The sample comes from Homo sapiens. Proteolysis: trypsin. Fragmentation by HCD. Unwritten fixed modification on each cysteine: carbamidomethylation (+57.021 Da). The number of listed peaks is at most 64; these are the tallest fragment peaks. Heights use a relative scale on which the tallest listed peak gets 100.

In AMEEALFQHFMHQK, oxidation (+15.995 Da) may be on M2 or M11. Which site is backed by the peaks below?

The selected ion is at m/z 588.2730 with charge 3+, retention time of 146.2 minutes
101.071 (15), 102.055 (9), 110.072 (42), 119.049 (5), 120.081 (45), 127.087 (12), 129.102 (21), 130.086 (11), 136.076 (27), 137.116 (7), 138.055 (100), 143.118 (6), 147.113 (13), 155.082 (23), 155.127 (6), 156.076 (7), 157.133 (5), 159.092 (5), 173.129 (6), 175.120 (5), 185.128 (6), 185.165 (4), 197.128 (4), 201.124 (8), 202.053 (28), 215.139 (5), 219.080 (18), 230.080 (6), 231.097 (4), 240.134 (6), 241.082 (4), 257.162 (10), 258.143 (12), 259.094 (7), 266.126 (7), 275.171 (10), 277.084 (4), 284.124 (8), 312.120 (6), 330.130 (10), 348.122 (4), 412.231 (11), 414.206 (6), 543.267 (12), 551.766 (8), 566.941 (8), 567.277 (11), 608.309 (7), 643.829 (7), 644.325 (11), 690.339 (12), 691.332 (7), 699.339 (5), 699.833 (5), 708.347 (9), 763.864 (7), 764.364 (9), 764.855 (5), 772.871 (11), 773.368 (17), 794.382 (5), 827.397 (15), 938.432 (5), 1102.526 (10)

The site is M2, and the peptide is written AM(ox)EEALFQHFMHQK. The ions b2 at 219.080, y4 at 543.267 and y6 at 827.397 fit M2 and not M11.

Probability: 0.99
Ion assignments:
  147.113 y1
  275.171 y2
  412.231 y3
  543.267 y4
  690.339 y5
  827.397 y6
  414.206 y6^2+
  1102.526 y8
  551.766 y8^2+
  608.309 y9^2+
  643.829 y10^2+
  708.347 y11^2+
  772.871 y12^2+
  219.080 b2
  348.122 b3
  129.102 y1-H2O
  130.086 y1-NH3
  257.162 y2-H2O
  258.143 y2-NH3
  938.432 y7-NH3
  699.339 y11-H2O^2+
  699.833 y11-NH3^2+
  763.864 y12-H2O^2+
  764.364 y12-NH3^2+
  155.082 b2-CH4SO
  284.124 b3-CH4SO
  566.941 p-CH4SO^3+
  312.120 int(EEA-H2O)
  330.130 int(EEA)
  101.071 imm(Q)
  102.055 imm(E)
  110.072 imm(H)
  120.081 imm(F)
  567.277 p-CH4SO^3+ isotope
  773.368 y12^2+ isotope